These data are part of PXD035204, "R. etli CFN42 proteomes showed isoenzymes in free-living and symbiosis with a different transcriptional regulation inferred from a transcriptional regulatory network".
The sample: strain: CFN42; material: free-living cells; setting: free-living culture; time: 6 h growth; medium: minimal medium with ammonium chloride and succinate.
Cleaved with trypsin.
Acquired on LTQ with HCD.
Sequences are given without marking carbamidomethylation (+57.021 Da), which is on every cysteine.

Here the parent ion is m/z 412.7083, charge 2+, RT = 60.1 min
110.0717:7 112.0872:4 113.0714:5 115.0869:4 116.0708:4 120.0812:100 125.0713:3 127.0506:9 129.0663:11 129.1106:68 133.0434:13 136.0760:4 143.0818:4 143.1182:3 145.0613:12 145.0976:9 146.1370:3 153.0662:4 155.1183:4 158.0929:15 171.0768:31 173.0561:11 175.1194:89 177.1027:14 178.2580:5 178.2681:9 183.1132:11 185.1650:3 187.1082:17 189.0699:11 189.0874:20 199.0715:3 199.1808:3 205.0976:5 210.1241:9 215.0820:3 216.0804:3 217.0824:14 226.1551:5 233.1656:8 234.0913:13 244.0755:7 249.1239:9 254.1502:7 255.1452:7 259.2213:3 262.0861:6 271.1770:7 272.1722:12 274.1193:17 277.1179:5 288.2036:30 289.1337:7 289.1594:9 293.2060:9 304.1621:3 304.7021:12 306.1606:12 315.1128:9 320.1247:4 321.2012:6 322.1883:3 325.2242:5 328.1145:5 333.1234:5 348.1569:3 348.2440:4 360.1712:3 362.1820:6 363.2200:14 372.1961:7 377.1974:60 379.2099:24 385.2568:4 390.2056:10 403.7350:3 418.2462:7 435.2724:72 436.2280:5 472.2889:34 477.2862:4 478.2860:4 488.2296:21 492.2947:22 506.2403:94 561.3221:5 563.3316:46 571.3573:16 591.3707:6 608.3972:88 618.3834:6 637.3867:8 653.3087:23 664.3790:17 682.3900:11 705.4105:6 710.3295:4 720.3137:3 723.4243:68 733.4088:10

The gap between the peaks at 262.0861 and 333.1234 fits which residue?
The residue mass of alanine (A) is 71.0371, which matches the gap of 71.0373.

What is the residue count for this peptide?
It contains 7 residues.

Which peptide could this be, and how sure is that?
CTALGFR
Reliability: firm, 99%

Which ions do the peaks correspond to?
  120.0812 immonium F
  175.1194 y1
  563.3316 y5
  379.2099 y3
  492.2947 y4
  664.3790 y6
  158.0929 y1-NH3
  234.0913 a2
  133.0434 a1
  315.1128 b3-H2O
  244.0755 b2-H2O
  362.1820 y3-NH3
  262.0861 b2
  333.1234 b3
  112.0872 immonium R-NH3
  322.1883 y2
Apparently also in the isolation window: DGFEAMR/2 at m/z 413.18, with b2 173.0561, y2 306.1606, b3 320.1247, y3 377.1974, y4 506.2403, y5 653.3087, y6 710.3295